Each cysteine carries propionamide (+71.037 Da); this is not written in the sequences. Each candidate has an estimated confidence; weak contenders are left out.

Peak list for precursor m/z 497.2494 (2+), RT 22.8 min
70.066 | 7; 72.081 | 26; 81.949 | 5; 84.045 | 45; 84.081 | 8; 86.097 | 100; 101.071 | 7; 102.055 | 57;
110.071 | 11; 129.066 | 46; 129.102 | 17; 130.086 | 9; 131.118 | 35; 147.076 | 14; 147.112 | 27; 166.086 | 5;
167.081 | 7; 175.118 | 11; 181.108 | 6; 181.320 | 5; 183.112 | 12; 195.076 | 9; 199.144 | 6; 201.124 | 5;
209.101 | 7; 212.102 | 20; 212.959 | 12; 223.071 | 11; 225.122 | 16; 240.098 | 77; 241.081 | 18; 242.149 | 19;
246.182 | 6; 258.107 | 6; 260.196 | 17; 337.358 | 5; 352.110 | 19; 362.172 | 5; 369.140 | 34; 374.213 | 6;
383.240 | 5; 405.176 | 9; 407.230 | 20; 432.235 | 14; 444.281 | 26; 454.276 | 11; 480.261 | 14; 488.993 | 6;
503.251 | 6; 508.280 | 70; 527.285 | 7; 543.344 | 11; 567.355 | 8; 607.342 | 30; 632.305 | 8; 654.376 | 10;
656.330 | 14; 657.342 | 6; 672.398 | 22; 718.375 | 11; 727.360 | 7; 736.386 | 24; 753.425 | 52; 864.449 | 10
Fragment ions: 147.112 y1 +K, 260.196 y2 +L, 407.230 y3 +M[+15.9949], 508.280 y4 +T, 607.342 y5 +V, 736.386 y6 +E, 864.449 y7 +Q, 258.107 b2 +EQ, 129.102 y1-H2O, 130.086 y1-NH3, 444.281 y4-CH4SO, 543.344 y5-CH4SO, 718.375 y6-H2O, 240.098 b2-H2O, 241.081 b2-NH3, 369.140 b3-H2O, 102.055 a1, 183.112 internal-VT-H2O, 201.124 internal-VT, 362.172 internal-TM[+15.9949]L, 72.081 immonium V, 84.045 immonium E-H2O, 84.081 immonium K-NH3, 86.097 immonium L/I, 101.071 immonium Q
Candidate: EQEVTM[+15.9949]LK
Probability: 0.99
Modified residues: oxidation on M6 | Molecular formula: C41H72N10O16S | Theoretical neutral mass: 992.4848 Da | Error: -0.6 ppm | Backbone bonds with an ion: 7 of 7 | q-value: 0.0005 | Protein's organism: Bos taurus | Precursor neutral mass: 992.484 Da
Apparently also in the isolation window: LQGEIAHVK, 2+, precursor 497.79. Ions: 242.149 b2, 246.182 y2, 383.240 y3, 454.276 y4, 567.355 y5, 753.425 y7

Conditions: Sample from Bos taurus. Conditions of this sample: strain: German Holstein; material: kidney cortex and medulla; medium: total mixed ration, 15% crude protein. Protease used: trypsin. Spectra from Q Exactive HF.